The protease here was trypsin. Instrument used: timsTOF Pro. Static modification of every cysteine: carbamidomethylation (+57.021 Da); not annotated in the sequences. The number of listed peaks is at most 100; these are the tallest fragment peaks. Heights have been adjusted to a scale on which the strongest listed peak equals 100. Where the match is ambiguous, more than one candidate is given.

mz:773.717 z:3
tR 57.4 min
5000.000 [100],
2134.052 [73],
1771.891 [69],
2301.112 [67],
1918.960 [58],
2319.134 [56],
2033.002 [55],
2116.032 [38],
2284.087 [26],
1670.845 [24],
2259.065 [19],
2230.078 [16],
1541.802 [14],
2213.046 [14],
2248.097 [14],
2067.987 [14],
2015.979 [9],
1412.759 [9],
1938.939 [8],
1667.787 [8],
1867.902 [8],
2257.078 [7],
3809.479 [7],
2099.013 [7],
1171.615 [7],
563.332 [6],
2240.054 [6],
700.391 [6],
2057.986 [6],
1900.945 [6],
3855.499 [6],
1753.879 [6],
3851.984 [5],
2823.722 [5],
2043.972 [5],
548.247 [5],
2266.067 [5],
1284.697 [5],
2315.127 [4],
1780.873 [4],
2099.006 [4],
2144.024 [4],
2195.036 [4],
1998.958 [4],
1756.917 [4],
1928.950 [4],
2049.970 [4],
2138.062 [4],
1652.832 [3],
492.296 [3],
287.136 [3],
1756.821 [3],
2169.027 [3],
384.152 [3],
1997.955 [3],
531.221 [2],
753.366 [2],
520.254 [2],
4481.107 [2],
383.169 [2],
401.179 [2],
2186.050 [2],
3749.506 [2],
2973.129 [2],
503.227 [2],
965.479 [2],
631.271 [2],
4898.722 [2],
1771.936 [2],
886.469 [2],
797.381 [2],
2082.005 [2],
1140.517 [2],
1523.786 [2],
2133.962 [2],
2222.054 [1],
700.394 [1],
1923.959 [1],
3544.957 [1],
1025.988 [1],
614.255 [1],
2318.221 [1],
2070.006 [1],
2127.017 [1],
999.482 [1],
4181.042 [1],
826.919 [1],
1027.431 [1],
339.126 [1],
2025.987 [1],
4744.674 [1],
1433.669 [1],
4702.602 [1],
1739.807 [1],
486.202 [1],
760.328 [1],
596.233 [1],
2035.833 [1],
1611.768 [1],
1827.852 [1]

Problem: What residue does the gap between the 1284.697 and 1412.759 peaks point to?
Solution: Measured gap 128.062 versus residue mass 128.059: a match to glutamine (Q).

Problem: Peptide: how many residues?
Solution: Number of residues: 19.

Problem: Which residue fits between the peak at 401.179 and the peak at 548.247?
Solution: The separation is 147.068, consistent with phenylalanine (F) at residue mass 147.068.

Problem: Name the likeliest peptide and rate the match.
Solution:
1. ANTNFTEEQIREWHAGFLR (prob. 99%)

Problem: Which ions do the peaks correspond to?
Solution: 2134.052 y17 | 1771.891 y14 | 1918.960 y15 | 2319.134 parent | 2033.002 y16 | 2116.032 y17-18 | 1670.845 y13 | 2230.078 y18-18 | 1541.802 y12 | 2248.097 y18 | 2015.979 y16-17 | 1412.759 y11 | 1171.615 y9 | 563.332 y5 | 700.391 y6 | 1900.945 y15-18 | 1753.879 y14-18 | 548.247 b5 | 1284.697 y10 | 1652.832 y13-18 | 492.296 y4 | 287.136 b3 | 1756.821 b14 | 384.152 b4-17 | 531.221 b5-17 | 520.254 a5 | 383.169 b4-18 | 401.179 b4 | 886.469 y7 | 1523.786 y12-18 | 2127.017 b18-18 | 826.919 y13-18^2 | 1433.669 b12 | 760.328 b7-18 | 1827.852 b15

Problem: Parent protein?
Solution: EF-hand domain-containing protein (EDS130_LOCUS6691, A0A813V7W7, Adineta ricciae), residues 24 to 42; it is shared, with other genes numbering 3.

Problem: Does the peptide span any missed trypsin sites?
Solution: Yes, 1; the enzyme did not cut after R11.

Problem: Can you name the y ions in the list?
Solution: y4, y5, y6, y7, y9, y10, y11, y12, y13, y14, y15, y16, y17 and y18.